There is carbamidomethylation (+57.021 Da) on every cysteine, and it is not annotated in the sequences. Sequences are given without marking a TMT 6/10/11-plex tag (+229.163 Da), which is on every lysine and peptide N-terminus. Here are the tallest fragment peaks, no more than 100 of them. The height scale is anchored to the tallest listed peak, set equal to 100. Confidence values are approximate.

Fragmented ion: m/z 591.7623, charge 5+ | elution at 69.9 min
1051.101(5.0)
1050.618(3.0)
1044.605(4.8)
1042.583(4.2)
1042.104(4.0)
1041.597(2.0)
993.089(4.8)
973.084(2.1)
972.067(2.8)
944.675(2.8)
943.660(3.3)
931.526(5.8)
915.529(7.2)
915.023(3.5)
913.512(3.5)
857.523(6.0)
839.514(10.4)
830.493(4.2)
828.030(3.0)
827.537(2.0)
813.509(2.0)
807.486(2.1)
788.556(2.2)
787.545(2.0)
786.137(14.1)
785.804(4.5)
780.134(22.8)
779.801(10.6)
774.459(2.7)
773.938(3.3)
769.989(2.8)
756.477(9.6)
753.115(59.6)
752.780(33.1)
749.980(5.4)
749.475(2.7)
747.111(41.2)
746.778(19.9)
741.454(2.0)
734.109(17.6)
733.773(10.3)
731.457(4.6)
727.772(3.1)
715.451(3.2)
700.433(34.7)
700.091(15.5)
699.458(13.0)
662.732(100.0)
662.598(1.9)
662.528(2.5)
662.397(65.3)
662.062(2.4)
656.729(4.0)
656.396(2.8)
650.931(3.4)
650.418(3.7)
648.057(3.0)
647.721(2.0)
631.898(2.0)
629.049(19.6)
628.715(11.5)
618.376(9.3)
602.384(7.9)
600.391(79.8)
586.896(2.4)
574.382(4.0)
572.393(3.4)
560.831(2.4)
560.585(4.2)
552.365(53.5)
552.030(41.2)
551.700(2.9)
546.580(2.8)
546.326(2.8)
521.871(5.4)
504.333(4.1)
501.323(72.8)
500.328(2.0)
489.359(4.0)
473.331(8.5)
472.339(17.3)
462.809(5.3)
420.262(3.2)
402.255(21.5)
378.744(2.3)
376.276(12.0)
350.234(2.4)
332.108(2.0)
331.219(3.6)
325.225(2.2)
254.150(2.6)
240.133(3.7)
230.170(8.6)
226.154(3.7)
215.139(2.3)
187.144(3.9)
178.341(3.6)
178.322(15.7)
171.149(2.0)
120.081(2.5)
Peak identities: internal TI-CO at 187.144, internal TI at 215.139, cleaved tag at 230.170, b1 at 331.219, internal TDD at 332.108, y1 at 376.276, b2 at 402.255, y4²⁺ at 472.339, a3 at 473.331, y2 at 489.359, b3 at 501.323, y5²⁺ at 521.871, y10³⁺ at 552.030, y10³⁺ iso1 at 552.365, a4 at 572.393, b4 at 600.391, y12³⁺ at 628.715, y12³⁺ iso1 at 629.049, y7²⁺ at 650.418, y13³⁺ at 662.397, y13³⁺ iso1 at 662.732, b5 at 699.458, y14³⁺ at 700.091, y15³⁺ at 733.773, y15³⁺ iso1 at 734.109, y16³⁺ at 752.780, y16³⁺ iso1 at 753.115, b6 at 756.477, y17³⁺ at 785.804, y10²⁺ at 827.537, b7-H2O at 839.514, b7 at 857.523, y4 at 943.660, y13²⁺ at 993.089
Candidate: TAVVVGTITDDVRVQEVPKLK, 99%
Intensity explained: 67%
Bonds covered: 15 of 20
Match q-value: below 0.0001
From protein: Large ribosomal subunit protein eL18 (RPL18, Q07020)
Position in protein: 79-99
Protein's organism: Homo sapiens
Neutral mass: 2953.775 Da

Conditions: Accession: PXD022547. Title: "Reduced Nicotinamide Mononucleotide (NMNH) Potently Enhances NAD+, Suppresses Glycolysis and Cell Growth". The origin of the sample is Homo sapiens. Conditions of this sample: material: cultured cells. Cleavage enzyme: trypsin. The mass spectrometer used was Orbitrap Fusion Lumos, with HCD as the fragmentation method.